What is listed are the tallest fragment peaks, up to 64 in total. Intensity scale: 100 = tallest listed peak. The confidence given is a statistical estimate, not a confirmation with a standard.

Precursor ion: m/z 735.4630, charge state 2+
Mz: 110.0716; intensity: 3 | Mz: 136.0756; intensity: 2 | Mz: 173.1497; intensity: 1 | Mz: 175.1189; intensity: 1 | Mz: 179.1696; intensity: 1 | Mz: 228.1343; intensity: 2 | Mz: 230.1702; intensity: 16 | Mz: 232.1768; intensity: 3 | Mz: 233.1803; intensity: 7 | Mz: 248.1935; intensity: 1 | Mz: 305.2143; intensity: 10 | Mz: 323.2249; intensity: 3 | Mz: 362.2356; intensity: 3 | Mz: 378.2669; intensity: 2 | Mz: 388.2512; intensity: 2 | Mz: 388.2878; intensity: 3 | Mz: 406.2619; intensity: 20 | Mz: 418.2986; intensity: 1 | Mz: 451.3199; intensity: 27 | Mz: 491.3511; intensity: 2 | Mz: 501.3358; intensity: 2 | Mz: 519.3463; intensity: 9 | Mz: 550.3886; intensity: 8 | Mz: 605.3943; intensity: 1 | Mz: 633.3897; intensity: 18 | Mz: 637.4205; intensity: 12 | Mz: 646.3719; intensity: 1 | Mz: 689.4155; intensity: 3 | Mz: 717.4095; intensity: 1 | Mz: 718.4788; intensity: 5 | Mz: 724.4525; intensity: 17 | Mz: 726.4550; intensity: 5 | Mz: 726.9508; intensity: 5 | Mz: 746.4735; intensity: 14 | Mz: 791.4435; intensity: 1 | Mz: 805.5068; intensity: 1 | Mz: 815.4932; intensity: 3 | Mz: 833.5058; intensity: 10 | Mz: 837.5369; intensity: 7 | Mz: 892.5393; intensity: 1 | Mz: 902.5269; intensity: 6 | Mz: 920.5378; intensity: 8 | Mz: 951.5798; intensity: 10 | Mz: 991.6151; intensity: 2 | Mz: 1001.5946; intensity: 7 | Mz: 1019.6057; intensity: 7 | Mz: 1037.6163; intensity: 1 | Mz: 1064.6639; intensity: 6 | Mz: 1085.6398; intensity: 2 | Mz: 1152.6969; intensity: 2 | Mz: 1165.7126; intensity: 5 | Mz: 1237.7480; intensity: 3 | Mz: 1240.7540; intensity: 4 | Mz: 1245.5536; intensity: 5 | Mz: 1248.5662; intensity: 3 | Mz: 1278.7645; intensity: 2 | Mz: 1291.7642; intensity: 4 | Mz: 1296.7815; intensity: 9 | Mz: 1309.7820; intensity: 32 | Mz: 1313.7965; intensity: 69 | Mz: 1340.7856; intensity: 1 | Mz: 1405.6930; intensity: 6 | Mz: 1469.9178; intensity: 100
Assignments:
mz,ion
451.3199,y1 +K[TMTpro]
550.3886,y2 +V
637.4205,y3 +S
724.4525,y4 +S
837.5369,y5 +L
951.5798,y6 +N
1064.6639,y7 +I
406.2619,b1 +[TMTpro]-T
519.3463,b2 +I
633.3897,b3 +N
746.4735,b4 +L
833.5058,b5 +S
920.5378,b6 +S
1019.6057,b7 +V
501.3358,b2-18
815.4932,b5-18
902.5269,b6-18
1001.5946,b7-18
378.2669,a1
491.3511,a2
605.3943,a3
718.4788,a4
805.5068,a5
892.5393,a6
991.6151,a7
726.4550,precursor-18^2
726.9508,precursor-17^2
1469.9178,precursor
305.2143,tag ion
Best candidate: [TMTpro]-TINLSSVK[TMTpro]
Confidence: 0.99
Elemental formula: C53[13C]14H118N12[15N]4O19; Monoisotopic mass: 1468.9110 Da; Mass error: +0.3 ppm; Matched intensity: 62%; Backbone bonds with an ion: 7 of 7; From protein: NLR family member X1 (NLRX1, A0A9F2R7V6); Stretches of unproven order: none

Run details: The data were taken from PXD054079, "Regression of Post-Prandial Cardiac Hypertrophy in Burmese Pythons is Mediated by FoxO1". Taxonomy: Python bivittatus. The sample: material: heart ventricle tissue; mixed: pooled feeding timepoints (TMT multiplex). Enzyme: trypsin. The instrument used was Q Exactive HF-X. Multiply charged fragments may be listed at their singly charged m/z, since the data were charge-deconvoluted.